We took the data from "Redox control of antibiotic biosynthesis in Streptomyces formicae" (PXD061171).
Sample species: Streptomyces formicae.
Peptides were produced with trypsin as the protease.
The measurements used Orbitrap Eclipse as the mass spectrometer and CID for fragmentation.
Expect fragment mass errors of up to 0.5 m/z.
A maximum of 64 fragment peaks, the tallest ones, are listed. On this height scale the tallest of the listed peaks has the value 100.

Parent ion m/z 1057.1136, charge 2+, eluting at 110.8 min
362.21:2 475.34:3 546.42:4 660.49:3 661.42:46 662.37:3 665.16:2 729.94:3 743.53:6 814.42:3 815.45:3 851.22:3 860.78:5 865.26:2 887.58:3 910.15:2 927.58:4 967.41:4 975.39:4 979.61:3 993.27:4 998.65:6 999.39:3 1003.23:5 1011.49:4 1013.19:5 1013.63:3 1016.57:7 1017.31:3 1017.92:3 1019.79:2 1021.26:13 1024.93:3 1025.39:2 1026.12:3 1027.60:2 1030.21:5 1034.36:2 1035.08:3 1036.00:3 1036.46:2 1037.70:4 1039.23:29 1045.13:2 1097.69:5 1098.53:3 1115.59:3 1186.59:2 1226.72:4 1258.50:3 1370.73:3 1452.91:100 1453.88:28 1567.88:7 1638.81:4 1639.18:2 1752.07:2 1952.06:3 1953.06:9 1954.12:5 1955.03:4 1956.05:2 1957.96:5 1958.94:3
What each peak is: 743.53 (y7), 927.58 (y9 +AI), 998.65 (y10 +A), 1226.72 (y12 +EV), 1452.91 (y14 +PE), 1567.88 (y15 +D), 1752.07 (y17 +LA), 362.21 (b1 +[+304.2071]-G), 475.34 (b2 +L), 546.42 (b3 +A), 661.42 (b4 +D), 887.58 (b6 +PE), 1016.57 (b7 +E), 1115.59 (b8 +V), 1186.59 (b9 +A), 1370.73 (b11 +AI), 662.37 (b4 13C), 1453.88 (y14 13C)
First choice: [+304.2071]-GLADPEEVAAITAVLLAR (99%)
Monoisotopic mass: 2112.2115 Da; Precursor error: +0.5 ppm; Intensity explained: 55%; Bond coverage: 9 of 17; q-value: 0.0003; Protein match: Acyl-CoA carboxylase subunit epsilon (KY5_5713, A0A291QGA8); Position in protein: 11-28; Taxon: Streptomyces formicae; Residues whose order the peaks leave open: P5-E6, A10-I11, T12-R18